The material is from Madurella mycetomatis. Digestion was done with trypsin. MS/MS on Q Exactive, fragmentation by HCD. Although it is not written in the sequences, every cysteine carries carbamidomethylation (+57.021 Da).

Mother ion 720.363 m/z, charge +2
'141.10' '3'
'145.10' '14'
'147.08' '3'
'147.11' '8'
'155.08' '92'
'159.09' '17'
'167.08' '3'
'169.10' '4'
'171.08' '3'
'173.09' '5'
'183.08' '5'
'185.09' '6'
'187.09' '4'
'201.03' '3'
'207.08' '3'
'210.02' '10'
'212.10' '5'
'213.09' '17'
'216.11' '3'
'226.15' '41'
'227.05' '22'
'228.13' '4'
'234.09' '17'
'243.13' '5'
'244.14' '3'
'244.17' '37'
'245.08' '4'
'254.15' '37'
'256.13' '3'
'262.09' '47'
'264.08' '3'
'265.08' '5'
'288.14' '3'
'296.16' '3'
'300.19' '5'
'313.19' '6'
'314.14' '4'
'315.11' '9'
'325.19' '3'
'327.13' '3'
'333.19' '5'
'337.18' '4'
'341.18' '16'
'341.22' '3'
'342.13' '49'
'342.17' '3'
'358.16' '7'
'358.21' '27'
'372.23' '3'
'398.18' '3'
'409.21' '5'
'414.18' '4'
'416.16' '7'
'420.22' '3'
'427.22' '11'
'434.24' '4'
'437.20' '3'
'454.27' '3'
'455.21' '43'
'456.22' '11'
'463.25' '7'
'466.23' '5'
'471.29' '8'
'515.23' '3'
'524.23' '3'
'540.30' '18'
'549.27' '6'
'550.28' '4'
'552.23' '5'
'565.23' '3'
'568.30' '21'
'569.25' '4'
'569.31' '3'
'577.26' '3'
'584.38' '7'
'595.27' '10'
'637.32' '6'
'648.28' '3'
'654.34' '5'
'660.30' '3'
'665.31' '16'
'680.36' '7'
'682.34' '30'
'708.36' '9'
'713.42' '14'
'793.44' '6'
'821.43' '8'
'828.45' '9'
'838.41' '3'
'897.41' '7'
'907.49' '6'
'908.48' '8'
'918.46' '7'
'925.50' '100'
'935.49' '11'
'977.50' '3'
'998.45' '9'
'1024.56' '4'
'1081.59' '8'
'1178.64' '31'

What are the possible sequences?
TCPGVPDELLNPK
Conf.: near certain, 99%
Not ruled out: -

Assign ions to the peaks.
147.11 = y1, 226.15 = y2-H2O, 234.09 = a2, 244.17 = y2, 254.15 = internal PGV, 262.09 = b2, 315.11 = internal CPG, 325.19 = internal LNP, 341.18 = y3-NH3, 341.22 = internal LLN, 342.13 = internal PDE, 358.16 = internal DEL, 358.21 = y3, 414.18 = internal CPGV, 416.16 = b4, 454.27 = y4-NH3, 455.21 = internal PDEL, 463.25 = y8^2, 466.23 = internal PGVPD, 471.29 = y4, 515.23 = b5, 568.30 = internal PDELL, 584.38 = y5, 595.27 = internal PGVPDE, 682.34 = internal PDELLN, 713.42 = y6, 828.45 = y7, 907.49 = y8-H2O, 908.48 = y8-NH3, 925.50 = y8, 1024.56 = y9, 1081.59 = y10, 1178.64 = y11

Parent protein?
Phosphoenolpyruvate carboxykinase (ATP) (MMYC01_209539, A0A175VS81), residues 557 to 569.